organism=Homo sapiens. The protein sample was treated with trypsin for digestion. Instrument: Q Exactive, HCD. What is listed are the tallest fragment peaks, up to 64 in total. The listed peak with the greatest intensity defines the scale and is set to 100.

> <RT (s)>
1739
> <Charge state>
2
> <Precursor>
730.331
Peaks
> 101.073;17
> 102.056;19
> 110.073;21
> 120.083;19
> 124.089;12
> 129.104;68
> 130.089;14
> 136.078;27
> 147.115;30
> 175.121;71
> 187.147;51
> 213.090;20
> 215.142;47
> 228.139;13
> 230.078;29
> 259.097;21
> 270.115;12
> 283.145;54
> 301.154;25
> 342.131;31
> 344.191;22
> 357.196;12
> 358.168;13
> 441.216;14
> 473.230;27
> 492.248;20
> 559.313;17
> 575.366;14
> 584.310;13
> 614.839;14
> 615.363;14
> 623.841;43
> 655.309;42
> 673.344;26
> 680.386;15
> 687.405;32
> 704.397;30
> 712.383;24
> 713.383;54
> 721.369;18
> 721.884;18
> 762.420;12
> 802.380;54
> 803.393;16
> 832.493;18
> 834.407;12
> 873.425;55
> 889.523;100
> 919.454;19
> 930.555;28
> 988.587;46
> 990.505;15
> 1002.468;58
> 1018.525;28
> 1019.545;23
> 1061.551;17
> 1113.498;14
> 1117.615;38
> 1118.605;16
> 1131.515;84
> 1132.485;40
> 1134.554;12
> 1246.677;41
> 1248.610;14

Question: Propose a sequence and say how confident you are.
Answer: GDGVEEAFYTTDR
Match probability: 99%

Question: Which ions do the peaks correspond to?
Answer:
102.06 → imm E
120.08 → imm F
136.08 → imm Y
175.12 → y(1)
230.08 → b(3)
358.17 → VEE internal
492.25 → y(4)
655.31 → y(5)
802.38 → y(6)
873.43 → y(7)
1002.47 → y(8)
1113.50 → y(9)-H2O
1131.52 → y(9)

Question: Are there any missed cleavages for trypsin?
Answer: None present.

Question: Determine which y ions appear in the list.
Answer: y1, y4, y5, y6, y7, y8 and y9.

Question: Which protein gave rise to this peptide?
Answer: Histone deacetylase 1 (HDAC1, Q13547), residues 180 to 192 (shared; other genes: 1).

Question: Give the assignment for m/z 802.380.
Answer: m/z 802.380, ion y(6), the last 6 residues (FYTTDR), charge 1+.